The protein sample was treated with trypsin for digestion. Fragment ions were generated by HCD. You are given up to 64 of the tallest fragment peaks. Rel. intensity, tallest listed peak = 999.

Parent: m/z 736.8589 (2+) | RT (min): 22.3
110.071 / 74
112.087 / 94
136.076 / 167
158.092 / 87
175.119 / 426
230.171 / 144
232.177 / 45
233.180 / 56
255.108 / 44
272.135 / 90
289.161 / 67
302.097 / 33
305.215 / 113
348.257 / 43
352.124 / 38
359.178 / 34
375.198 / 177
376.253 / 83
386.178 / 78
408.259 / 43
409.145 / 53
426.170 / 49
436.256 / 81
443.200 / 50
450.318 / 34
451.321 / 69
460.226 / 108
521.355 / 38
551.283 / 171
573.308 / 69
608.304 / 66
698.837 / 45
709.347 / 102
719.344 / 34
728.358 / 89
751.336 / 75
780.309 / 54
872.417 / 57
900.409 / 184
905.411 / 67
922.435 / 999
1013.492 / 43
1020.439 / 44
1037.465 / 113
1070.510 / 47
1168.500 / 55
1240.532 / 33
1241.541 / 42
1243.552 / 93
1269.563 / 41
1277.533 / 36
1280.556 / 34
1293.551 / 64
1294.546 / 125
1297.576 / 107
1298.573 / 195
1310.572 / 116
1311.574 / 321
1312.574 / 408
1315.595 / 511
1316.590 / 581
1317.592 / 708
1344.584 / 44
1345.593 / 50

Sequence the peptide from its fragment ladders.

Precursor m/z 736.8589, charge 2+, neutral mass 1471.703 Da.

Start at 19.018 (water plus a proton) and follow the y series from the C-terminus:
y1 175.119: +156.101 = R
y2 289.161: +114.042 = N
y4 460.226: +171.065 = a gap that may be G + N (this step gives no order)
y5 573.308: +113.082 = L/I
y ion 922.435: +349.127 = a gap that may be W + Y (this step gives no order)
y ion 1037.465: +115.030 = D
From the end of the y ladder to the whole peptide (MH+): 435.25 = M with the terminal +304.21

b-ion ladder, read starting at the N-terminus, from a single proton (1.007):
b1 436.256: +435.249 = M with the terminal +304.21
b2 551.283: +115.027 = D
b3 608.304: +57.021 = G
b5 900.409: +292.105 = a gap that may be E + Y (this step gives no order)
b6 1013.492: +113.083 = L/I
b7 1070.510: +57.018 = G
Final b -> MH+ less water: 384.19 = an unresolved gap

Across the two ladders, b 1070.510 to the complement of y 289.161: 114.05 = N

From these steps alone: [+304.2071]-MDG(292.105 Da)LGNNR. Leu and Ile weigh the same, so both are written L.

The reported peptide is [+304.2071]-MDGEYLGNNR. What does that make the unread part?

292.105 Da is EY, whose residues add up to 292.106.
Peptide mass: 1471.705 Da (calculated).

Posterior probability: 99%
Assigned peaks:
112.087: imm(R-NH3)
136.076: imm(Y)
158.092: y1-NH3
175.119: y1
272.135: y2-NH3
289.161: y2
302.097: int DGE
305.215: cleaved tag
386.178: y3-NH3
408.259: a1
436.256: b1
443.200: y4-NH3
460.226: y4
551.283: b2
573.308: y5
608.304: b3
719.344: b4-H2O
872.417: a5
900.409: b5
905.411: y8-NH3
922.435: y8
1013.492: b6
1020.439: y9-NH3
1037.465: y9
1070.510: b7